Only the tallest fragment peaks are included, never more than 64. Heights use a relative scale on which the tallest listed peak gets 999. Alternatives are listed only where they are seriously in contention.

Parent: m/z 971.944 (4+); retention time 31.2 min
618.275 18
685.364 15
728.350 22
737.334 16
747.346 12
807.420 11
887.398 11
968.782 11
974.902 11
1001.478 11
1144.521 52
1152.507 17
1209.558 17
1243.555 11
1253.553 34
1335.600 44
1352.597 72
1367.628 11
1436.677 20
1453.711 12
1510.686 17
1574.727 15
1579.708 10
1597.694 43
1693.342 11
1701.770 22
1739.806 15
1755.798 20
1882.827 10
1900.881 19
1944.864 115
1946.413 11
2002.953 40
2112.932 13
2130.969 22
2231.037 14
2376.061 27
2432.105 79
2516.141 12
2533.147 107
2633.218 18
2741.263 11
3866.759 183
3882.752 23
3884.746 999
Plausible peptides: {"EQDRAHQTGETVTGSGTQTQAGATQTVEQDSSHQTGR": "90%"}
Modifications: none
Calculated mass: 3883.7553 Da
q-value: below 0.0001
From protein: Cornulin (CRNN, Q9UBG3)
Residues: 216-252
Species: Homo sapiens
Residues the ladder does not order: E1-H6, Q7-E10, G22-T26, E28-Q29, D30-R37
Fragment annotation:
887.398 y8
1243.555 y11 +VEQ
1701.770 y16
1900.881 y18 +QA
1001.478 y19(2+) +T
2231.037 y21 +TQ
1144.521 y22(2+) +G
2432.105 y24 +GS
2533.147 y25 +T
1574.727 y31(2+)
737.334 b6
1152.507 b10
1253.553 b11 +T
1352.597 b12 +V
1510.686 b14 +TG
1597.694 b15 +S
1755.798 b17 +GT
2112.932 b20 +QTQ
2741.263 b27
2516.141 y25-NH3
618.275 b11-H2O(2+)
1335.600 b12-NH3
747.346 b14-NH3(2+)
1579.708 b15-H2O
3884.746 precursor

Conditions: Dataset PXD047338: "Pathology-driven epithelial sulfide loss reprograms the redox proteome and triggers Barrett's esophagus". Biological source: Homo sapiens. Conditions of this sample: material: esophageal biopsy. Proteolysis was carried out with trypsin. Recorded on timsTOF Pro 2.